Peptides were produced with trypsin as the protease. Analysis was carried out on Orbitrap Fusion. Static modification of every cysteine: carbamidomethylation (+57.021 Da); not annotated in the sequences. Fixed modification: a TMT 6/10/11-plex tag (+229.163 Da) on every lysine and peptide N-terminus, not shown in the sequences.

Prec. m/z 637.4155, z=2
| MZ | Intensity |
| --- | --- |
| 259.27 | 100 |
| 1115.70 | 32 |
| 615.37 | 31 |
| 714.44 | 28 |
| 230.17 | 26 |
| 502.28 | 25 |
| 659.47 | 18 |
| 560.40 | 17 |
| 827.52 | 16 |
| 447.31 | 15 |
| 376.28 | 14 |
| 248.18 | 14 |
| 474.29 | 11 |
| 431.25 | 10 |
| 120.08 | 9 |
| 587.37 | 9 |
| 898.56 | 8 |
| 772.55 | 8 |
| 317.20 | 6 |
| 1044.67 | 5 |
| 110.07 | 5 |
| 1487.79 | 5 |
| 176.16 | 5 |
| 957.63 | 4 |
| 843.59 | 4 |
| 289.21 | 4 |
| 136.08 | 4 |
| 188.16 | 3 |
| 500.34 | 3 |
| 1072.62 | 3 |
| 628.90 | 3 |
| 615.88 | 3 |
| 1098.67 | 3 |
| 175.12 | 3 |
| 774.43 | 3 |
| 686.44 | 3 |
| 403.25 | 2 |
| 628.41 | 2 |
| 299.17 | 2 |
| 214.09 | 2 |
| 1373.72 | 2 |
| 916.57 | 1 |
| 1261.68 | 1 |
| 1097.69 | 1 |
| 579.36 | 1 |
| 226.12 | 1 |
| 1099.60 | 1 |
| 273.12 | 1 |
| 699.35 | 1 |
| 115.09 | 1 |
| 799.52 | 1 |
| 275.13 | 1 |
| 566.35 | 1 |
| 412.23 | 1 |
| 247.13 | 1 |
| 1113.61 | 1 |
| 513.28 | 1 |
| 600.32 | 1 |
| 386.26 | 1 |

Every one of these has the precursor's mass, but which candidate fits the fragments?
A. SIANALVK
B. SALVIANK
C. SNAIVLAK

C - SNAIVLAK. How many b and y ions match? 6 for A, 4 for B and 14 for C.

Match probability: 99%
Matched peaks:
615.37  b4
714.44  b5
230.17  whole tag
502.28  b3
659.47  y4
560.40  y3
827.52  b6
447.31  y2
376.28  y1
474.29  a3
431.25  b2
587.37  a4
898.56  b7
772.55  y5
317.20  b1
957.63  y7
843.59  y6
289.21  a1
628.90  parent-NH3²⁺
686.44  a5
403.25  a2
628.41  parent-H2O²⁺
299.17  internal NAI
799.52  a6